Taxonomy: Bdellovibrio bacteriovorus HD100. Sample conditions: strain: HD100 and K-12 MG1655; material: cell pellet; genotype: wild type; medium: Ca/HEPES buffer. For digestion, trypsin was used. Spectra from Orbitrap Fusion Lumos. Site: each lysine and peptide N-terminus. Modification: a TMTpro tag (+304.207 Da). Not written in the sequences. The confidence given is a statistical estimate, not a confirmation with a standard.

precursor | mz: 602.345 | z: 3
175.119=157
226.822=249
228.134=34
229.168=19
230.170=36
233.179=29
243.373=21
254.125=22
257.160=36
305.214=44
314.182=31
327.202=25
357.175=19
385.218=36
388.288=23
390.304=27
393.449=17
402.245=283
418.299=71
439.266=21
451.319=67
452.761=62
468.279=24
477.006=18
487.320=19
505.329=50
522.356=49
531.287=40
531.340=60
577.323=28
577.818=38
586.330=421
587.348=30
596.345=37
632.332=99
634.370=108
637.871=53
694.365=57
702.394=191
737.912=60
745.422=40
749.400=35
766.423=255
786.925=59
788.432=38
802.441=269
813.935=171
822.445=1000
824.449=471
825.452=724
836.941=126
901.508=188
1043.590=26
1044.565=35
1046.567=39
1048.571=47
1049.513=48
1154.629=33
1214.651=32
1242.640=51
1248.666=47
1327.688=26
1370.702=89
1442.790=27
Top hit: ISENRVGLTEAGVR
Reliability: 0.60
Other contenders: ISENRVGITEAGVR (prob. 0.40)
The I/L forms fit the peaks equally well.
Measured neutral mass: 1804.013 Da
Labelled peaks for the leading candidate: y1 = 175.119; internal AGV = 228.134; y2-NH3 = 257.160; tag ion = 305.214; y3-NH3 = 314.182; internal EAGV = 357.175; y4-NH3 = 385.218; a1 = 390.304; y4 = 402.245; b1 = 418.299; b5 2+ = 452.761; b2-H2O = 487.320; b2 = 505.329; y5 = 531.287; y11-H2O 2+ = 577.323; y11-NH3 2+ = 577.818; y11 2+ = 586.330; b8 2+ = 587.348; p-H2O 3+ = 596.345; y6 = 632.332; b3 = 634.370; b9 2+ = 637.871; y13 2+ = 694.365; b10 2+ = 702.394; b11 2+ = 737.912; y7 = 745.422; b12 2+ = 766.423; y8 = 802.441; y9 = 901.508; y11-NH3 = 1154.629; y13-NH3 = 1370.702